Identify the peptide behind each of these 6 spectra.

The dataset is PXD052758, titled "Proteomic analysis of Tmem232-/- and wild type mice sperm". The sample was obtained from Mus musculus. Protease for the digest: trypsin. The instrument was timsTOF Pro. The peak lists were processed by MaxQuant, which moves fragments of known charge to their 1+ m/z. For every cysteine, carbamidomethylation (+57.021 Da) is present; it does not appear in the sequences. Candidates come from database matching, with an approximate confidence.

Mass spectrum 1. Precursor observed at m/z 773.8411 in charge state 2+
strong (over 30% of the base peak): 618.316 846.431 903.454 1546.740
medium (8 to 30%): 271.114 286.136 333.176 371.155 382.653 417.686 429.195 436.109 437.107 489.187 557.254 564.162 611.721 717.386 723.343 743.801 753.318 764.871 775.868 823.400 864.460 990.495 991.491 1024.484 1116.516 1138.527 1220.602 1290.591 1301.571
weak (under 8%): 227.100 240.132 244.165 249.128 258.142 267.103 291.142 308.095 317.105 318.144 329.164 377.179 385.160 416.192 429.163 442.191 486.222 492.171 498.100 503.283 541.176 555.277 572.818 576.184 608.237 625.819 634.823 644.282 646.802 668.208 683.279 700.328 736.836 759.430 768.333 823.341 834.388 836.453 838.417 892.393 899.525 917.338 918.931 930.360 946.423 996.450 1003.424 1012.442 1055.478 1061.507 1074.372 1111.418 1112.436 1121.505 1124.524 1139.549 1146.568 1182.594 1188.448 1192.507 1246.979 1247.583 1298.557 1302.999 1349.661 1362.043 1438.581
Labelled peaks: 618.32 y6, 717.39 y7, 864.46 y8, 1024.48 y9, 1138.53 y10, 1298.56 y11, 258.14 y2-17, 1121.51 y10-17
Top candidate: TFCNCFVSQAGQK [almost certain, 99%]
Precursor error: -1.8 ppm; Explained intensity: 14%; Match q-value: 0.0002; Protein: Phospholipase A-2-activating protein (Plaa, P27612); Observed mass: 1545.668 Da; Residues the ladder does not order: T1-F2, S8-K13

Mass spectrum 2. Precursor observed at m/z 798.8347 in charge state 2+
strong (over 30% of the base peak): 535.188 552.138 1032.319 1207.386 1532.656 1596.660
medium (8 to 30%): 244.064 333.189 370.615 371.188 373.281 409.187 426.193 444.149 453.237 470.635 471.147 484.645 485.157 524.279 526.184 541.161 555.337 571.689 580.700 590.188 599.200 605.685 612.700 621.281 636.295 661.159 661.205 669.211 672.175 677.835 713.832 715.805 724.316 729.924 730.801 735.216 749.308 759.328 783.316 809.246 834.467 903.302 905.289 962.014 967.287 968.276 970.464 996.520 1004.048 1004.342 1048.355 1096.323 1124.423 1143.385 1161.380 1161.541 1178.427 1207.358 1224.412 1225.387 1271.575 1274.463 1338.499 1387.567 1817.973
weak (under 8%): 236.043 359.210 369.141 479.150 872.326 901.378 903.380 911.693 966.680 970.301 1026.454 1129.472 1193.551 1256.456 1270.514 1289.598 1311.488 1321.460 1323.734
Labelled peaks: 373.28 y3, 1289.60 y10, 552.14 b4, 967.29 b7, 1096.32 b8, 612.70 b9^2, 1271.58 y10-18, 636.30 y10-18^2, 1207.36 b9-17, 1596.66 precursor
Top candidate: CM[Oxidation]EDHDYEQLLK [highly likely, 90%]
Precursor error: -3.0 ppm; Explained intensity: 14%; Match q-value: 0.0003; Protein: L-amino-acid oxidase (Il4i1, O09046); Observed mass: 1595.655 Da; Residues the ladder does not order: C1-M2, E3-D4, H5-Y7, L10-K12

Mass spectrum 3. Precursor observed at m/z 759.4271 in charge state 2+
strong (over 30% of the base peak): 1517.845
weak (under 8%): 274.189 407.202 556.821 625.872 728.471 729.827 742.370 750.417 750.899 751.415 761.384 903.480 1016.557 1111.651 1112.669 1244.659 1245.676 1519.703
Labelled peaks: 274.19 y2, 728.47 y6, 1111.65 y10, 407.20 b3, 903.48 b8, 1016.56 b9, 1244.66 b11, 625.87 y11-17^2, 750.42 precursor-18^2, 1517.85 precursor
Top candidate: YSRPGTQLLVEVR [highly likely, 90%]
Precursor error: +2.3 ppm; Explained intensity: 87%; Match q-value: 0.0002; Protein: Aminomethyltransferase, mitochondrial (Amt, Q8CFA2); Observed mass: 1516.840 Da; Residues the ladder does not order: Y1-R3, P4-Q7, V10-E11, V12-R13

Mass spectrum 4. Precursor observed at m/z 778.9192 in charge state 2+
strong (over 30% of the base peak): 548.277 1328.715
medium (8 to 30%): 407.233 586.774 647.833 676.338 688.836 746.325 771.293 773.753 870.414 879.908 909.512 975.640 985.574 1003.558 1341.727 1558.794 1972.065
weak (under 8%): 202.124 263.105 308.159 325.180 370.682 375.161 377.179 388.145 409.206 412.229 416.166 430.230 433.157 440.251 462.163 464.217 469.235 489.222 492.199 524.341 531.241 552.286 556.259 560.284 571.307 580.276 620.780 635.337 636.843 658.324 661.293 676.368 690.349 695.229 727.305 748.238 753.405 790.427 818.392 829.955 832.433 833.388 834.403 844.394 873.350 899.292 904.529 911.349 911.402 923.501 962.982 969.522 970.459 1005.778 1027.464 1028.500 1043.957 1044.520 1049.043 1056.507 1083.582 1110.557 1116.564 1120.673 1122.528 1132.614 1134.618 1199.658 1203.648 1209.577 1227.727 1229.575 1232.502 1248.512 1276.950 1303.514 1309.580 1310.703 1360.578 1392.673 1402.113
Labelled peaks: 548.28 y4, 676.34 y5, 1003.56 y8, 1132.61 y9, 1328.72 y11, 658.32 y5-18, 1310.70 y11-18, 308.16 b3-18, 407.23 b4-18
Top candidate: EVPVETLLQWNTK [highly likely, 90%]
Precursor error: -0.5 ppm; Explained intensity: 26%; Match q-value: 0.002; Protein: Nesprin-2 (Syne2, Q6ZWQ0); Observed mass: 1555.824 Da; Residues the ladder does not order: E1-V2, P3-V4, T6-L8, W10-K13

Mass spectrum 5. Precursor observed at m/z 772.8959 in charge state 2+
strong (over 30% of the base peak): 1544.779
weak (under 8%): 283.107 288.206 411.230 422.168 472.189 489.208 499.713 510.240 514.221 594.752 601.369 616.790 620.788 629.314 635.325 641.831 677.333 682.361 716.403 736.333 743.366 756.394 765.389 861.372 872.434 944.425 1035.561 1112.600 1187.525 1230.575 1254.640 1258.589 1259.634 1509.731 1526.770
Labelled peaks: 288.21 y2, 601.37 y5, 716.40 y6, 1035.56 y8, 635.33 y10^2, 510.24 b4, 944.43 b7, 422.17 b3-17, 499.71 b8-17^2, 620.79 b10-17^2, 677.33 b11-17^2
Top candidate: QFYAYRDALEIR [highly likely, 90%]
Precursor error: -0.7 ppm; Explained intensity: 14%; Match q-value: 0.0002; Protein: Zona pellucida sperm-binding protein 3 receptor (Zp3r, Q60736); Observed mass: 1543.777 Da; Residues the ladder does not order: Q1-F2, Y3-A4, Y5-R6, A8-E10, I11-R12

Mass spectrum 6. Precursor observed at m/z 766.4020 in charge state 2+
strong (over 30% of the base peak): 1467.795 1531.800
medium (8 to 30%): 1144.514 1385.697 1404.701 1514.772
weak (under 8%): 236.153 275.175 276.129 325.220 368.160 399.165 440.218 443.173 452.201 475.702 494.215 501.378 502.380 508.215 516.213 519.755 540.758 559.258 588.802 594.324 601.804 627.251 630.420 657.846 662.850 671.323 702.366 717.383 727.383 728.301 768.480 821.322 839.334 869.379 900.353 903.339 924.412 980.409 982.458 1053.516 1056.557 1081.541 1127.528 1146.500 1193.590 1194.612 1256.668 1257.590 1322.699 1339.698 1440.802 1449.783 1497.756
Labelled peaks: 501.38 y4, 630.42 y5, 1056.56 y8, 1256.67 y10, 702.37 y11^2, 516.21 b8^2, 1144.51 b9, 1257.59 b10, 1385.70 b11, 1531.80 precursor
Top candidate: KM[Oxidation]LSCEHELLKK [highly likely, 90%]
Precursor error: -0.2 ppm; Explained intensity: 48%; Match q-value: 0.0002; Protein: Cysteine-rich secretory protein 1 (Crisp1, Q03401); Observed mass: 1530.789 Da; Residues the ladder does not order: L3-S4, C5-H7